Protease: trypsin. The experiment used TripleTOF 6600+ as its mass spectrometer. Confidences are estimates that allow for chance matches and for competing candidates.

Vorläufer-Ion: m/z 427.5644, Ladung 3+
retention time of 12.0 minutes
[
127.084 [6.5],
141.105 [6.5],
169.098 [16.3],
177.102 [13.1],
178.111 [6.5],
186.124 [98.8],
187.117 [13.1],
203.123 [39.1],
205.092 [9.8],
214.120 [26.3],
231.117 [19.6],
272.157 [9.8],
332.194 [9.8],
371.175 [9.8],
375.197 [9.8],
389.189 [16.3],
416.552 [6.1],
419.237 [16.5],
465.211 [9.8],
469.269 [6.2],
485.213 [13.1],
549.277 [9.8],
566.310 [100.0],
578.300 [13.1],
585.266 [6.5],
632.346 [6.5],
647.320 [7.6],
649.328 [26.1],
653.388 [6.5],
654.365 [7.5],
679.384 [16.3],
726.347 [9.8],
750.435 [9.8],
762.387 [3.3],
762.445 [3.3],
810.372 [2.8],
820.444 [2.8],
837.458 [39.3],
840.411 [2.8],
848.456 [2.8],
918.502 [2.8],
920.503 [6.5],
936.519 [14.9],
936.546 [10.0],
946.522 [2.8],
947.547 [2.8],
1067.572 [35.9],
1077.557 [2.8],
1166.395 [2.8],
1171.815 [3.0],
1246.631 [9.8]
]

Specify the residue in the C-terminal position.
The residue is lysine (K).

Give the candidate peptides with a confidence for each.
NVMVSAIPHNAK - 0.90 or NVMVSALPHNAK - 0.10
Mass alone cannot separate the I and L versions.

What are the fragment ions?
{"y3": 332.19, "y5": 566.31, "y6": 679.38, "y7": 750.44, "y8": 837.46, "y8++": 419.24, "y9": 936.52, "y10": 1067.57, "b2": 214.12, "y5-NH3": 549.28, "y8-NH3": 820.44, "y9-H2O": 918.50, "b6-NH3": 585.27, "a2": 186.12, "int(VM-CO)": 203.12, "int(VM)": 231.12, "int(MVSA)": 389.19}

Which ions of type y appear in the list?
y3, y5, y6, y7, y8, y9 and y10.

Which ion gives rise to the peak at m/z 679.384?
The peak at m/z 679.384 is the ion y6, which here means the last 6 residues (IPHNAK), charge 1+.

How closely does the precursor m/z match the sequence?
Calc. m/z 427.5642, error +0.5 ppm.